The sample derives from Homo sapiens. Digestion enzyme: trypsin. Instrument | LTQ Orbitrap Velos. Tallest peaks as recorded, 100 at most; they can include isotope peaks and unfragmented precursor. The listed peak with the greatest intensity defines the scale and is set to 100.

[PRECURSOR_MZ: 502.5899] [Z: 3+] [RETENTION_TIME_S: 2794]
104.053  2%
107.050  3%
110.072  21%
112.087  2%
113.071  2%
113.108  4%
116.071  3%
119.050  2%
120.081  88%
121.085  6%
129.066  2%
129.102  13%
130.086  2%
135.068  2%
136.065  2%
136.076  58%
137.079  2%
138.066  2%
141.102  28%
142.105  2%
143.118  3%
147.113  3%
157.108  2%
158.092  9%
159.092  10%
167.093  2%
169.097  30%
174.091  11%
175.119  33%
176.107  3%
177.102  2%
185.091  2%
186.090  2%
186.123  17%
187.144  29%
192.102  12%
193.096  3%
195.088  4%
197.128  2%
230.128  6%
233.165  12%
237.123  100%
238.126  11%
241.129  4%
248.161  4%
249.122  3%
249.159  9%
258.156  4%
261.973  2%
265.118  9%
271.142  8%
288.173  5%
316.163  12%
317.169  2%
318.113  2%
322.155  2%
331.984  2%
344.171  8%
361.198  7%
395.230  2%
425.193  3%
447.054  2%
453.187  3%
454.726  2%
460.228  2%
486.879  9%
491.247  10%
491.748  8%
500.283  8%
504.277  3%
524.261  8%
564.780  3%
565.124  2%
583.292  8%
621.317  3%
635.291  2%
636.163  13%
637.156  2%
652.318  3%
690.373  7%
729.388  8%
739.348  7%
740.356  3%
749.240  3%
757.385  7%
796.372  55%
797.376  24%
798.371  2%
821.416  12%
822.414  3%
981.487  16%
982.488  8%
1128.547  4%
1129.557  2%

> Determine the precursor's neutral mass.
1504.748 Da, where the mass equals 3 times (m/z − 1.00728).

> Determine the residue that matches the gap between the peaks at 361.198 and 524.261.
The gap amounts to 163.063; the matching residue is tyrosine (Y) at residue mass 163.063.

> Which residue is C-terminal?
Arginine, R.

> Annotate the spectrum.
237.123 is a2 | 120.081 is F immonium | 136.076 is Y immonium | 796.372 is y6 | 175.119 is y1 | 797.376 is y6 isotope | 981.487 is y7 | 238.126 is a2 isotope | 491.247 is y7 2+ | 159.092 is W immonium | 265.118 is b2 | 158.092 is y1-NH3 | 344.171 is y2-NH3 | 982.488 is y7 isotope | 491.748 is y7 2+ isotope | 524.261 is y3 | 361.198 is y2 | 739.348 is y5 | 121.085 is F immonium isotope | 1128.547 is y8 | 740.356 is y5 isotope | 621.317 is y9 2+ | 652.318 is y4 | 564.780 is y8 2+ | 1129.557 is y8 isotope | 635.291 is y4-NH3 | 157.108 is y1-H2O | 112.087 is R-NH3 immonium | 137.079 is Y immonium isotope

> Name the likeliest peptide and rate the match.
TYLFK[+57.0215]GSQYWR
Estimated probability: 0.90
Alternatives: none in contention

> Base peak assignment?
Peak m/z 237.123 -> a2: the first 2 residues (TY), charge 1+, minus CO.

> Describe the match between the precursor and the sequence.
The error is +1.0 ppm relative to the theoretical m/z of 502.5894.

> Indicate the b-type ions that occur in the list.
b2.

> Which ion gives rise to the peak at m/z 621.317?
The ion y9 2+ gives the peak at m/z 621.317; it corresponds to the last 9 residues (LFKGSQYWR), charge 2+.